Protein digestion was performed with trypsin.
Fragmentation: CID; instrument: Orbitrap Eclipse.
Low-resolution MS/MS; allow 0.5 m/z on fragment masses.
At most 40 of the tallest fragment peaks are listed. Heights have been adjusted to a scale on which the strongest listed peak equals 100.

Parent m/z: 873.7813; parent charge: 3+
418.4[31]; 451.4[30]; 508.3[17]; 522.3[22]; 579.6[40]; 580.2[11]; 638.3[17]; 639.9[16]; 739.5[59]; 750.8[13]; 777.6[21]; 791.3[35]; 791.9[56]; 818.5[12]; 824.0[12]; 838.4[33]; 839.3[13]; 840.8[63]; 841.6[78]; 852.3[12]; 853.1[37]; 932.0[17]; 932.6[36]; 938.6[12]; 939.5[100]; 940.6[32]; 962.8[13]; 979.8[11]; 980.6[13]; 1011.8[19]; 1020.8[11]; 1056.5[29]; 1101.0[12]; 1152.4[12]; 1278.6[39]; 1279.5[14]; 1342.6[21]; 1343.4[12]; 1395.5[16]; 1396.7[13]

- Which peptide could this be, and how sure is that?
  [TMTpro]-IPDTEEYQDWVSLC[Carbamidomethyl]QK[TMTpro]
Posterior probability: 0.99

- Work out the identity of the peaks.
  939.5 = y5, 840.8 = b11++, 739.5 = y3, 579.6 = y2, 791.3 = b10++, 940.6 = y5 isotope, 418.4 = b1, 451.4 = y1, 932.0 = b13-H2O++, 1395.5 = b9, 1152.4 = b7, 852.3 = y4, 1020.8 = y6-H2O or b14++